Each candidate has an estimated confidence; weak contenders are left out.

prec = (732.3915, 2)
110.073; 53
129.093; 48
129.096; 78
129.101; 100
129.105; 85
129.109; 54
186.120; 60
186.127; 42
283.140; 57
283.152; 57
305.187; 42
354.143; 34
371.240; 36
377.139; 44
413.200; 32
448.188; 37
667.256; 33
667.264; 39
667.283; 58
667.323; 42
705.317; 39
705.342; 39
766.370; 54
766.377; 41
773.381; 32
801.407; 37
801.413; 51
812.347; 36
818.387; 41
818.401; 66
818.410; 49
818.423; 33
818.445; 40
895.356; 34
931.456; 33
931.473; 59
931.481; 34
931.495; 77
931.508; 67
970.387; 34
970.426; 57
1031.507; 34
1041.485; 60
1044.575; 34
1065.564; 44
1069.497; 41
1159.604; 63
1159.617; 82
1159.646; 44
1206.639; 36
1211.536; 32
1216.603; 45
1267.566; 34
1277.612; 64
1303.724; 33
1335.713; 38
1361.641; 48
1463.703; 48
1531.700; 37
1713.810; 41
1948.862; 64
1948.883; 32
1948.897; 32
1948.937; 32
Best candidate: KENDFALIIDGKT
P(correct): 99%
Modifications: none
Molecular formula: C65H106N16O22
Calculated monoisotopic mass: 1462.7668 Da
Precursor error: +1.2 ppm
Bond coverage: 8 of 12
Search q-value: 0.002
Protein match: Phospholipid-transporting ATPase IA (ATP8A1, Q9Y2Q0)
Residues: 736-748
Taxon: Homo sapiens
Stretches of unproven order: N3-A6, K12-T13
Annotation: 305.187 = y3, 1206.639 = y11, 1335.713 = y12, 705.317 = b6, 818.401 = b7, 931.495 = b8, 1044.575 = b9, 1159.604 = b10, 1216.603 = b11, 371.240 = y7-H2O++, 801.407 = b7-NH3

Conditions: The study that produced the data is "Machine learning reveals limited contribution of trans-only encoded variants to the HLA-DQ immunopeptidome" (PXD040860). organism=Homo sapiens. Conditions of this sample: run type: fraction series; strain: IHW09013; material: HLA-homozygous B lymphoblastoid cells; medium: RPMI with 15% fetal bovine serum and sodium pyruvate; extract: HLA-DQ-bound peptides (SPVL3 antibody affinity eluate); fraction: RP-HPLC fraction 22. The experiment did not involve protease digestion of the sample. The instrument used was TripleTOF 5600.